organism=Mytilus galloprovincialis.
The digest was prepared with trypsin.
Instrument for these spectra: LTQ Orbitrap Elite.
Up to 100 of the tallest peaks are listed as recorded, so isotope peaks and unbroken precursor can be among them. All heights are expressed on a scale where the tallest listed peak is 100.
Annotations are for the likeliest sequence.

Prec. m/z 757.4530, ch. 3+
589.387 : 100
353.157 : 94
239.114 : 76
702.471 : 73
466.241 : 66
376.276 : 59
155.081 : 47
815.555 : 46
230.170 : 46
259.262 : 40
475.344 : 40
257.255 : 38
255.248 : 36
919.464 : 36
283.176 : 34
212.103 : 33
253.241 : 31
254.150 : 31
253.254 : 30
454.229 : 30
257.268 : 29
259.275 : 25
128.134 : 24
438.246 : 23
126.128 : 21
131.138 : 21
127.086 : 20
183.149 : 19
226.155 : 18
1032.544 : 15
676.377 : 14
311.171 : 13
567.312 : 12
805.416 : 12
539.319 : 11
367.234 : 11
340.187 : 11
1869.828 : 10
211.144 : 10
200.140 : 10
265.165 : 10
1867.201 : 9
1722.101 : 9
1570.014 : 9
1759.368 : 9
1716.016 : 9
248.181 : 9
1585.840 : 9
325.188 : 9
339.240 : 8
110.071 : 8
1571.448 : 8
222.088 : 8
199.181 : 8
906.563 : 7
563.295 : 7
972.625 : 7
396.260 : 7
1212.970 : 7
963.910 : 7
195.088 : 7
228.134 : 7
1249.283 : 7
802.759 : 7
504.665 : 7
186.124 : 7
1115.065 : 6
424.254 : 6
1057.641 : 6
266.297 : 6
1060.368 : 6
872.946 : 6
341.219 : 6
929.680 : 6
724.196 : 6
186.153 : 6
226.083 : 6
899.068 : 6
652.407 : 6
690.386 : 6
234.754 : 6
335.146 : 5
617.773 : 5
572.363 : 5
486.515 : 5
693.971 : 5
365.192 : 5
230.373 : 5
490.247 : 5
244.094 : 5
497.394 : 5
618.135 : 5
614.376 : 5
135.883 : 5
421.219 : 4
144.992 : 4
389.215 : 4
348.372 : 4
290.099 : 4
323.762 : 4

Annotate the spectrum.
y1 +K[+229.1629] = 376.276; y2 +V = 475.344; y3 +N = 589.387; y4 +I = 702.471; y5 +I = 815.555; b2 +TH = 239.114; b3 +N = 353.157; b4 +I = 466.241; b5 +P = 563.295; b6 +I = 676.377; b7 +E = 805.416; b8 +N = 919.464; b9 +L = 1032.544; y3-NH3 = 572.363; b3-H2O = 335.146; a4 = 438.246; internal GP-CO = 127.086; internal GP = 155.081; internal IP-CO = 183.149; internal NI-CO = 200.140; internal IP = 211.144; internal GPG = 212.103; internal EN-H2O = 226.083; internal NI = 228.134; internal EN = 244.094; internal PGV = 254.150; internal GPGV = 311.171; internal NIP = 325.188; internal PIE = 340.187; internal NLI = 341.219; internal HNI = 365.192; internal PGVI = 367.234; internal PIEN = 454.229; internal PIENL = 567.312; immonium H = 110.071; cleaved tag = 230.170; reporter ion = 126.128; reporter ion = 128.134; reporter ion = 131.138

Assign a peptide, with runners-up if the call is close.
1) THNIPIENLIGPGVIINVK[+229.1629] (99%)

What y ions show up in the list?
y1, y2, y3, y4 and y5.

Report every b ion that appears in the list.
b2, b3, b4, b5, b6, b7, b8 and b9.

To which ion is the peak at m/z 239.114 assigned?
What appears at m/z 239.114 is b2, namely the first 2 residues (TH), charge 1+.